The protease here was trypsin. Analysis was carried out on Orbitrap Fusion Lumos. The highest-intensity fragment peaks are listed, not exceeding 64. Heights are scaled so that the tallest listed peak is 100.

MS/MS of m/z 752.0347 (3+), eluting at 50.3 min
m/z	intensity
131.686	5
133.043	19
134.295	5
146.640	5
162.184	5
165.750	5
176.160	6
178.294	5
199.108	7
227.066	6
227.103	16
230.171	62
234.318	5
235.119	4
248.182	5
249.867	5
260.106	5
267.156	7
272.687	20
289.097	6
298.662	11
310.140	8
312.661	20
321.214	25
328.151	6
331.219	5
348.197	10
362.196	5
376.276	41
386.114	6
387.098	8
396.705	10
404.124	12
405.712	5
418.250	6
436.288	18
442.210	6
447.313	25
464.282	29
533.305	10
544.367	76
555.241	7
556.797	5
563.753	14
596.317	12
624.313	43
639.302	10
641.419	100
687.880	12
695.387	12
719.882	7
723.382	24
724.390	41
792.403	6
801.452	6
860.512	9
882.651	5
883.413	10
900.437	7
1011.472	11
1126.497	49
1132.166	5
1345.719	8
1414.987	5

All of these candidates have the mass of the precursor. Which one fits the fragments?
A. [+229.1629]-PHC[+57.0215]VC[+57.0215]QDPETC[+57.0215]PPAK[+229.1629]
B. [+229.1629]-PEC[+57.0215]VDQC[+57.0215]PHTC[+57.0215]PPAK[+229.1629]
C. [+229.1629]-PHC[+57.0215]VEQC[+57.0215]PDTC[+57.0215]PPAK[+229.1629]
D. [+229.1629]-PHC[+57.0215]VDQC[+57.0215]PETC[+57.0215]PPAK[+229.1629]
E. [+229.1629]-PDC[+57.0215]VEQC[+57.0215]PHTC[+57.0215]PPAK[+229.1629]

A = [+229.1629]-PHC[+57.0215]VC[+57.0215]QDPETC[+57.0215]PPAK[+229.1629]. Matched b and y ions per candidate: 17 for A, 7 for B, 12 for C, 14 for D and 7 for E.

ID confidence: confident, 99%
Assigned peaks: 641.419 = y4, 544.367 = y3, 230.171 = whole tag, 1126.497 = b7, 624.313 = b3, 376.276 = y1, 464.282 = b2, 321.214 = y4²⁺, 447.313 = y2, 723.382 = b4, 272.687 = y3²⁺, 312.661 = b3²⁺, 133.043 = imm C(cam), 436.288 = a2, 227.103 = int(PE), 563.753 = b7²⁺, 404.124 = int(C[+57.0215]QD), 596.317 = a3, 695.387 = a4, 1011.472 = b6, 883.413 = b5, 310.140 = int(PET-H2O), 555.241 = b7-NH3²⁺, 199.108 = int(PE-CO), 328.151 = int(PET), 801.452 = y5, 442.210 = b5²⁺, 289.097 = int(C[+57.0215]Q), 362.196 = b4²⁺, 260.106 = int(C[+57.0215]V)